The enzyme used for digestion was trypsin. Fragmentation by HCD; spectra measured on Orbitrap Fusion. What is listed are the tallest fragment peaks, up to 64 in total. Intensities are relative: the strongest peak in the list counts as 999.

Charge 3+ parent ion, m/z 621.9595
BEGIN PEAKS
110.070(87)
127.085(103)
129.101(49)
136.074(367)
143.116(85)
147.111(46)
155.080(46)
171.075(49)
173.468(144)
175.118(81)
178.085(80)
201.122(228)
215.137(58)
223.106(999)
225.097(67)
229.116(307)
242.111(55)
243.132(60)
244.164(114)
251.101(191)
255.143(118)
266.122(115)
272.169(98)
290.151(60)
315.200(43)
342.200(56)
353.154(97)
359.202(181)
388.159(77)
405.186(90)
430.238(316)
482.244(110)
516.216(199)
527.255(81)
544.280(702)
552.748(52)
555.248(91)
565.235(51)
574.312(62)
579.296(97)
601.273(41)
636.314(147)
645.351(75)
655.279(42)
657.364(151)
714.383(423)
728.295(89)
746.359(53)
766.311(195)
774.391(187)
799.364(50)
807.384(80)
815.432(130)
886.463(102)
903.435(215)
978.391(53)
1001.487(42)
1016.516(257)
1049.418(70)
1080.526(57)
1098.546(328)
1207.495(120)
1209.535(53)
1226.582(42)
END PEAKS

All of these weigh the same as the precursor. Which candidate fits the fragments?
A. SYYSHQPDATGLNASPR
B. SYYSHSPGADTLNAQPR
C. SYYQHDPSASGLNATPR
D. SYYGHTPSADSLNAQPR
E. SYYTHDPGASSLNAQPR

A, i.e. SYYSHQPDATGLNASPR. Count the b and y ions that match: 17 for A, 4 for B, 8 for C, 4 for D and 4 for E.

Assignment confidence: high
Marked peaks:
y1+	175.118
y2+	272.169
y3+	359.202
y4+	430.238
y5+	544.280
y6+	657.364
y7+	714.383
y8+	815.432
y9+	886.463
y10+	1001.487
y11+	1098.546
y15++	807.384
b2+	251.101
b6+	766.311
b8+	978.391
b9+	1049.418
b11+	1207.495
y2-NH3+	255.143
y5-NH3+	527.255
y11-H2O+	1080.526
b9-H2O++	516.216
a2+	223.106
internal-SH	225.097
internal-HQ	266.122
internal-SHQ	353.154
internal-YSH	388.159
imm. H	110.070
imm. Y	136.074
Probable co-eluting peptide: VELEEASTAAPK (2+), giving y1+ 147.111, b2+ 229.116, y2+ 244.164, y3+ 315.200, b3+ 342.200, y6+ 574.312, y7+ 645.351, y8+ 774.391, y9+ 903.435, y10+ 1016.516